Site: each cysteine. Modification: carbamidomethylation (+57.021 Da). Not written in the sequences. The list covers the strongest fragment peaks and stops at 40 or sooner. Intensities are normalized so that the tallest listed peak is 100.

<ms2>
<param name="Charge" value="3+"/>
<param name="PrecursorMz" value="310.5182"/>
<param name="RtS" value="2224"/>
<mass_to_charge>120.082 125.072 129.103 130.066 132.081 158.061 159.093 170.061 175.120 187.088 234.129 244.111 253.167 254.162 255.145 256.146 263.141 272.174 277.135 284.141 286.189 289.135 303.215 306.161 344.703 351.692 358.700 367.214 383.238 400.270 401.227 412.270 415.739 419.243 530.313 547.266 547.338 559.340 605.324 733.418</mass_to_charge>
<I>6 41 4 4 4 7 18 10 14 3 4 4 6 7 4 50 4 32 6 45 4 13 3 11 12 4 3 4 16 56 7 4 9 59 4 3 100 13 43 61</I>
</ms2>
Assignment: VPWFPRK
Match probability: 0.99
Molecular formula: C47H68N12O8; Calculated monoisotopic mass: 928.5283 Da; Precursor mass error: +4.8 ppm; Matched intensity: 55%; Residues the ladder does not order: R6-K7
Peak identities: 120.082 is immonium F | 129.103 is y1-H2O | 159.093 is immonium W | 254.162 is int. PR | 256.146 is int. PW-CO | 284.141 is int. PW | 286.189 is y2-NH3 | 303.215 is y2 | 358.700 is y5-NH3++ | 367.214 is y5++ | 383.238 is y3-NH3 | 400.270 is y3 | 415.739 is y6++ | 530.313 is y4-NH3 | 547.338 is y4 | 733.418 is y5

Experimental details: The biological source of the sample is Homo sapiens. MS2 fragmentation method: HCD.